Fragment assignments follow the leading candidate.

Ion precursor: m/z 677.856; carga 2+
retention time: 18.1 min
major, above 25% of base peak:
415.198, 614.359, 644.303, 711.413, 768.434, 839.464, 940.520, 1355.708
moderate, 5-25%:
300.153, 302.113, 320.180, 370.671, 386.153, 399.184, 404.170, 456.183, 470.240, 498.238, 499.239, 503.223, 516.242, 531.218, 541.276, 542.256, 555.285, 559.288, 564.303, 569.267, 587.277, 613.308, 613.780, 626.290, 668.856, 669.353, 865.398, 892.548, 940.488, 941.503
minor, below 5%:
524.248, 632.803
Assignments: 614.359 (y5), 711.413 (y6 +P), 768.434 (y7 +G), 839.464 (y8 +A), 940.520 (y9 +T), 415.198 (b3 +LDW), 516.242 (b4 +T), 587.277 (b5 +A), 644.303 (b6 +G), 555.285 (y10-NH3++), 498.238 (b4-H2O), 569.267 (b5-H2O), 626.290 (b6-H2O), 559.288 (a5), 668.856 (p-H2O++), 669.353 (p-NH3++), 302.113 (int DW)
Ranked matches:
1) LDWTAGPPQLTR	good
Mods: none
Formula: C61H95N17O18
Theoretical neutral mass: 1353.7041 Da
Bond coverage: 5 of 11
Protein's organism: Akkermansia muciniphila
Measured neutral mass: 1353.697 Da

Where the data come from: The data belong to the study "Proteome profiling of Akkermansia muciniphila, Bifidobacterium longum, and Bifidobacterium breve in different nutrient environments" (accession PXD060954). This one is from Akkermansia muciniphila ATCC BAA-835. Recorded for this sample: strain: ATCC BAA-835; treatment: monoculture; medium: BHI base medium; material: cell pellet; time: 24 h. Enzyme used for proteolysis: trypsin. Measurements were performed with timsTOF Pro as the instrument.